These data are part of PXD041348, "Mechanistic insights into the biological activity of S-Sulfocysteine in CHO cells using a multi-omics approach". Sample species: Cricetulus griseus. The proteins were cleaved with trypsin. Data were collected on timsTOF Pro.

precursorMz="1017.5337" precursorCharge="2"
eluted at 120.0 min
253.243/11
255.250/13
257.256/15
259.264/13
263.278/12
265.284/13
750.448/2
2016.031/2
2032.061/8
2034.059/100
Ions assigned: 2034.06 is precursor+, 750.45 is b4+
ID: (+304.21)-IFANPEDC(+57.02)AGFGK(+304.21), about even, 60%
Observed mass: 2033.053 Da